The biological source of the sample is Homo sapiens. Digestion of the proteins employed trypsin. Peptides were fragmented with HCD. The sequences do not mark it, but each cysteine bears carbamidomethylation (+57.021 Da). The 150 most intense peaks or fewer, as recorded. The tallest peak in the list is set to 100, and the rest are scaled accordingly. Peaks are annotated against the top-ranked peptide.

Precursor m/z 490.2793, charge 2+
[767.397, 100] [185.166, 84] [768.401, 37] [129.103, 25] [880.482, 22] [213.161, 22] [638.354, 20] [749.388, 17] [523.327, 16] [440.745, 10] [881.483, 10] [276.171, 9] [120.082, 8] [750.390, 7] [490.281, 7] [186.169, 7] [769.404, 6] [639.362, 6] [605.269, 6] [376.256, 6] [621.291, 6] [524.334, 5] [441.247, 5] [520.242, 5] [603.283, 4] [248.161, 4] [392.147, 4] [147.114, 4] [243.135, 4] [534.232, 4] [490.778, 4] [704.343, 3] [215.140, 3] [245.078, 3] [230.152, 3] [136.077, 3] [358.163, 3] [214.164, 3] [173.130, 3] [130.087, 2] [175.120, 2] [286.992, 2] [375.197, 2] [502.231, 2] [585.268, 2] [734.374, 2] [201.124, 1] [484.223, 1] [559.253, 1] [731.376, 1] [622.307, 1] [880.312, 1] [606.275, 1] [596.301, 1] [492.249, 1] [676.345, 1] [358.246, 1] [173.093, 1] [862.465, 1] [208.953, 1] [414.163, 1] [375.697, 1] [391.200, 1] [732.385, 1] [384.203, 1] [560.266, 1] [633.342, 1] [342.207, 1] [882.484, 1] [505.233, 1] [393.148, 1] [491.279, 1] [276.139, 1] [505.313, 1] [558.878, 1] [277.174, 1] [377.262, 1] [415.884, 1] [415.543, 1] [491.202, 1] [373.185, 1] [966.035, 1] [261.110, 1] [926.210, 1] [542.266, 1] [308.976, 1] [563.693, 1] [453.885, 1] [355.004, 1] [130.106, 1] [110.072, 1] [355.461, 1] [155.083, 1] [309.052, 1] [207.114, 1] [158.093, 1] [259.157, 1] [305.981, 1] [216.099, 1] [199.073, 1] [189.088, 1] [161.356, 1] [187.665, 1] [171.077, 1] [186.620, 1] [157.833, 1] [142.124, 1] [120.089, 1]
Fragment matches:
147.114 → y1
248.161 → y2
376.256 → y3
523.327 → y4
638.354 → y5
767.397 → y6
384.203 → y6++
880.482 → y7
440.745 → y7++
213.161 → b2
342.207 → b3
129.103 → y1-H2O
130.087 → y1-NH3
230.152 → y2-H2O
358.246 → y3-H2O
505.313 → y4-H2O
749.388 → y6-H2O
375.197 → y6-H2O++
862.465 → y7-H2O
185.166 → a2
490.281 → precursor++
215.140 → int. IE-CO
243.135 → int. IE
245.078 → int. ED
276.171 → int. FK
358.163 → int. IED
391.200 → int. DFK
392.147 → int. EDF
492.249 → int. DFKT
505.233 → int. IEDF
520.242 → int. EDFK
120.082 → immonium F
130.106 → y1-H2O isotope
186.169 → a2 isotope
214.164 → b2 isotope
277.174 → int. FK isotope
375.697 → y6-H2O++ isotope
377.262 → y3 isotope
393.148 → int. EDF isotope
441.247 → y7++ isotope
490.778 → precursor++ isotope
491.279 → precursor++ 2nd isotope
524.334 → y4 isotope
639.362 → y5 isotope
750.390 → y6-H2O isotope
768.401 → y6 isotope
769.404 → y6 2nd isotope
881.483 → y7 isotope
882.484 → y7 2nd isotope
Candidate peptides:
#1 VIEDFKTK, 99%
Molecular formula: C45H74N10O14
Error: +5.6 ppm
Intensity explained: 86%
Protein: V-type proton ATPase subunit C 2 (ATP6V1C2, Q8NEY4)
Residues: 232-239
Protein's organism: Homo sapiens
Observed mass: 978.544 Da
Order not shown by the fragments: none